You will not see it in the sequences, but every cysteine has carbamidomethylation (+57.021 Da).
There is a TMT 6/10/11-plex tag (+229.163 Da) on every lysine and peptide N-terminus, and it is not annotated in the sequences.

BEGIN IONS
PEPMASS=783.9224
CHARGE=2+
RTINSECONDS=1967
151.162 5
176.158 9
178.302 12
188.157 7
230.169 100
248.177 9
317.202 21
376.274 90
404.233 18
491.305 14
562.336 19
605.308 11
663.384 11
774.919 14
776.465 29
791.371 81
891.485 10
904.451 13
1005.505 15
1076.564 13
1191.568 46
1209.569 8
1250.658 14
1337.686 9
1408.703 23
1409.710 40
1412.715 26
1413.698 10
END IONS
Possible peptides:
  SSSGGADLTADK (confidence 0.99)
Calculated mass: 1565.8303 Da
Precursor mass error: -0.0 ppm
Bond coverage: 10 of 11
Protein match: C-Jun-amino-terminal kinase-interacting protein 4 (Spag9, Q58A65)
Protein's organism: Mus musculus
Residues the ladder does not order: none
Fragment ions: 230.169 [whole tag], 376.274 [y1], 791.371 [b7], 1191.568 [b11], 776.465 [y5], 317.202 [b1], 562.336 [y3], 404.233 [b2], 1005.505 [b9], 491.305 [y2], 774.919 [precursor-H2O++], 1250.658 [y11], 904.451 [b8], 1076.564 [y9], 663.384 [y4], 605.308 [b5], 891.485 [y6]

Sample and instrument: Organisms in this study: Homo sapiens and Mus musculus. Sample details: method: TMT isobaric labelling, high pH reversed-phase fractionation, nanoLC-MS/MS DDA; fraction: fraction 7. Cleaved with trypsin. Acquired with HCD fragmentation.